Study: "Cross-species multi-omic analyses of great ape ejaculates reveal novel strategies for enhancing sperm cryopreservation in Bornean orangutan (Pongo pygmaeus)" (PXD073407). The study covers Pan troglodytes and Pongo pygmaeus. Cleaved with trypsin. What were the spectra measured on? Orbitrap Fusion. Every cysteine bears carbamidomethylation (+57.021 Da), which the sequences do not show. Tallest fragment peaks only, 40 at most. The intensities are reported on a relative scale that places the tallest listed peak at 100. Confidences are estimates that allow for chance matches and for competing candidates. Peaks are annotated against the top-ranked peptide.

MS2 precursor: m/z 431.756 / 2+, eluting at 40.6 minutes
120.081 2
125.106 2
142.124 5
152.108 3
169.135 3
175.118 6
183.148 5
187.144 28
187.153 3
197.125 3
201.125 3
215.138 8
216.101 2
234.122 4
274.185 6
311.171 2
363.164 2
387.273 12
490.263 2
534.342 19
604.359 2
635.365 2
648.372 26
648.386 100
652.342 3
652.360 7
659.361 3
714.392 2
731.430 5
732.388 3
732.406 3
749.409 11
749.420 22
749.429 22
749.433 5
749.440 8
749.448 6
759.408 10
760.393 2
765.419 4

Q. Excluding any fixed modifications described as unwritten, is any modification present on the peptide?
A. Modifications to report: none.

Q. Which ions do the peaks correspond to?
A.
ion	m/z
y_1 +R	175.118
y_2 +V	274.185
y_3 +L	387.273
y_4 +F	534.342
y_5 +N	648.386
y_6 +T	749.429
b_2 +LT	215.138
y_6-18	731.430
y_6-17	732.406
b_2-18	197.125
b_3-18	311.171
a_2	187.144
internal-TNF	363.164
imm F	120.081

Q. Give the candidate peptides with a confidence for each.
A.
1. LTNFLVR (confident)